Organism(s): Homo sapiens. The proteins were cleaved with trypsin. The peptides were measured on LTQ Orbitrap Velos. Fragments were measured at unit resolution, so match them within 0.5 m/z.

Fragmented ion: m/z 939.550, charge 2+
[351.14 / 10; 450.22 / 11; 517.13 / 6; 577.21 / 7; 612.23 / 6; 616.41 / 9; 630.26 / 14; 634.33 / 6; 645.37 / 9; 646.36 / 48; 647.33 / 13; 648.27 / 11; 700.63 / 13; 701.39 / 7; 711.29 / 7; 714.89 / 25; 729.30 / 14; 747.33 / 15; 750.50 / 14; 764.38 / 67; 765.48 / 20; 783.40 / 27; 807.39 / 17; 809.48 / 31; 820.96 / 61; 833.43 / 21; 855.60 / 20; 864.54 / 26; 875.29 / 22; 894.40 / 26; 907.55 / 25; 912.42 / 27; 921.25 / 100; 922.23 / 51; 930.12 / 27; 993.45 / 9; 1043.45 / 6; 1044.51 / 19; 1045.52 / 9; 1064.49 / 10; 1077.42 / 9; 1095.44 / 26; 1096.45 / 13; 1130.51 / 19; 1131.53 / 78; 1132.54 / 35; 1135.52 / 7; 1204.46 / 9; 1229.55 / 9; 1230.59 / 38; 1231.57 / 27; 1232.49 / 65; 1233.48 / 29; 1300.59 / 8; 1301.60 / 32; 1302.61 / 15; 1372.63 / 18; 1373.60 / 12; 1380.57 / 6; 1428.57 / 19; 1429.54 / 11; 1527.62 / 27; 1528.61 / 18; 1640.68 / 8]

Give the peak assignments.
y_3 +ISK(+4.03) 351.14; y_4 +V 450.22; y_6 +PV 646.36; y_7 +H 783.40; y_8 +E 912.42; y_9 +K(+4.03) 1044.51; y_10 +S 1131.53; y_11 +V 1230.59; y_12 +A 1301.60; y_13 +A 1372.63; y_16++ +SSA 809.48; b_6 577.21; b_8 +AV 747.33; b_11 +SK(+4.03)E 1095.44; b_12 +H 1232.49; b_14 +PV 1428.57; b_14++ 714.89; b_15 +V 1527.62; b_15++ 764.38; b_16 +I 1640.68; b_16++ 820.96; b_17++ +S 864.54; y_8-H2O 894.40; b_7-H2O 630.26; b_8-H2O 729.30; b_11-H2O 1077.42; y_6 13C 647.33; y_9 13C 1045.52; b_11 13C 1096.45; y_10 13C 1132.54; y_11 13C 1231.57; b_12 13C 1233.48; y_12 13C 1302.61; y_13 13C 1373.60; b_14 13C 1429.54; b_15 13C 1528.61

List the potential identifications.
FLSSAAAVSK(+4.03)EHPVVISK(+4.03)
Confidence in the match: 0.99

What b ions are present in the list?
b6, b8, b11, b12, b14, b15, b16 and b17.

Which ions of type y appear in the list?
y3, y4, y6, y7, y8, y9, y10, y11, y12, y13 and y16.

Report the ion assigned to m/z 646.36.
The signal at m/z 646.36 is annotated y_6: the last 6 residues (PVVISK), charge 1+.